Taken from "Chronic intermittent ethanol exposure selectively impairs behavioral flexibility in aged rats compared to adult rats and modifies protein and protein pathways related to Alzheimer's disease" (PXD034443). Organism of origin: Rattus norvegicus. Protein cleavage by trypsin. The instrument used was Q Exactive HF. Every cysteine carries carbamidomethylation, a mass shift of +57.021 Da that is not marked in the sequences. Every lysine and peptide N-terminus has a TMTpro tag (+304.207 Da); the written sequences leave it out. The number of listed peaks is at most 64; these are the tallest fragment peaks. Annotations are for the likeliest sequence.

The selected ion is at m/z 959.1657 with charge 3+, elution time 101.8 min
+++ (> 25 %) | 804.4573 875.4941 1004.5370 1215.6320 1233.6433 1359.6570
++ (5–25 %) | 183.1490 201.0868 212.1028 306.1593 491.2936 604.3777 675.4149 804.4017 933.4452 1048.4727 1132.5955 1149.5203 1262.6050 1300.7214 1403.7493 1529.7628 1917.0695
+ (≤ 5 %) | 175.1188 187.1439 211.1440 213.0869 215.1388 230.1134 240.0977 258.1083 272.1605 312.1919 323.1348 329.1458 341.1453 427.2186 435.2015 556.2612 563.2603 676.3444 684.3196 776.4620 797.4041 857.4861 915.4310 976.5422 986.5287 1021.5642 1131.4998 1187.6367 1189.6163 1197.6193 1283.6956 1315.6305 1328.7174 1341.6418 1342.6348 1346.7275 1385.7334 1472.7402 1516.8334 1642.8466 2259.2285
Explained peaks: y(1) +R at 175.12 | y(2) +M at 306.16 | y(3) +E at 435.20 | y(4) +Q at 563.26 | y(5) +I at 676.34 | y(6) +Q at 804.40 | y(7) +E at 933.45 | y(8) +D at 1048.47 | y(9) +T at 1149.52 | y(10) +I at 1262.61 | y(11) +P at 1359.66 | y(12) +L at 1472.74 | y(13) +G at 1529.76 | y(14) +L at 1642.85 | b(1) +W at 491.29 | b(2) +L at 604.38 | b(3) +A at 675.41 | b(4) +E at 804.46 | b(5) +A at 875.49 | b(6) +E at 1004.54 | b(7) +Q at 1132.60 | b(8) +T at 1233.64 | b(9) +L at 1346.73 | b(10) +G at 1403.75 | b(11) +L at 1516.83 | y(7)-H2O at 915.43 | y(9)-H2O at 1131.50 | y(11)-H2O at 1341.64 | y(11)-NH3 at 1342.63 | b(5)-H2O at 857.49 | b(6)-H2O at 986.53 | b(8)-H2O at 1215.63 | b(9)-H2O at 1328.72 | b(10)-H2O at 1385.73 | a(4) at 776.46 | a(6) at 976.54 | internal LP-CO at 183.15 | internal TL-CO at 187.14 | internal AE at 201.09 | internal LP at 211.14 | internal QT-H2O at 212.10 | internal TL at 215.14 | internal QT at 230.11 | internal EQ-H2O at 240.10 | internal EQ at 258.11 | internal TLG at 272.16 | internal PIT at 312.19 | internal AEQ at 329.15 | internal PITD at 427.22 | internal PITDE at 556.26 | internal PITDEQ at 684.32
Proposed sequence: WLAEAEQTLGLPITDEQIQEMR
Probability correct: 99%
Elemental formula: C120[13C]7H204N30[15N]2O41S
Mass error: -0.2 ppm
Explained intensity: 94%
Cleavages seen: 21 of 21
From protein: Adenylosuccinate lyase (Adsl, A6HSY1)
Residues: 45-66
Taxon: Rattus norvegicus
Precursor neutral mass: 2874.475 Da
Termini: one end was not made by the enzyme
Order taken from the database: none